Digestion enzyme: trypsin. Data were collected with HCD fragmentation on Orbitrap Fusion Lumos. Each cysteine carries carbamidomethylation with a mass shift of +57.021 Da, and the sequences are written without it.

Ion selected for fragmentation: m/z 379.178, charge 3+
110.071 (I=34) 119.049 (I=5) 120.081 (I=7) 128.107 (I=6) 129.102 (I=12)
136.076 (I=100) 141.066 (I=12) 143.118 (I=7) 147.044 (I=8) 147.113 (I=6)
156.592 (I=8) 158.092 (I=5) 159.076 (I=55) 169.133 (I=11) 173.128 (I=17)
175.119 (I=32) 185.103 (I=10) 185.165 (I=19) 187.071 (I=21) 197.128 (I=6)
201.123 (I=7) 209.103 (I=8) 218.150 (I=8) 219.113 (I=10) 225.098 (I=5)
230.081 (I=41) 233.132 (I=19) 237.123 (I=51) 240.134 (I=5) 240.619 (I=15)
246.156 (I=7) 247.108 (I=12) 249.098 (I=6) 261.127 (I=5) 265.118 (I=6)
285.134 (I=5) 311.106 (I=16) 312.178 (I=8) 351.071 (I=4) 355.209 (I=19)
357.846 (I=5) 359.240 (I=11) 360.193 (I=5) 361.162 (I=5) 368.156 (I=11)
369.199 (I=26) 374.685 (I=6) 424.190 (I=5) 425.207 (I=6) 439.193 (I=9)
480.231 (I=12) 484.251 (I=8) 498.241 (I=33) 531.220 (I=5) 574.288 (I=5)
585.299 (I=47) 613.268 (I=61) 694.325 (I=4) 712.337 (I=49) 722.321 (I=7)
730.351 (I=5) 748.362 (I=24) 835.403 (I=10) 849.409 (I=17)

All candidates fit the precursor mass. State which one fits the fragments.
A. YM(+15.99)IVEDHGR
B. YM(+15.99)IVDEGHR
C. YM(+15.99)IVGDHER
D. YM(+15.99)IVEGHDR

Answer: B
Compare the matched b and y ions: 7 for A, 10 for B, 5 for C and 5 for D.

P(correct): 99%
Fragment assignments: 110.071 immonium H, 136.076 immonium Y, 156.592 y2^2, 158.092 y1-NH3, 175.119 y1, 185.103 y3^2, 233.132 int. M(+15.99)I-CO, 240.619 y4-H2O^2, 247.108 b2-CH4SO, 261.127 int. M(+15.99)I, 311.106 b2, 312.178 y2, 357.846 precursor-CH4SO^3, 360.193 b3-CH4SO, 369.199 y3, 424.190 b3, 480.231 y4-H2O, 498.241 y4, 574.288 b5-CH4SO, 613.268 y5, 694.325 y6-H2O, 712.337 y6
Probable co-eluting peptide: DAVTYTEHAK (3+, m/z 378.85): 147.113 y1, 187.071 b2, 218.150 y2, 355.209 y3, 484.251 y4, 585.299 y5, 748.362 y6, 849.409 y7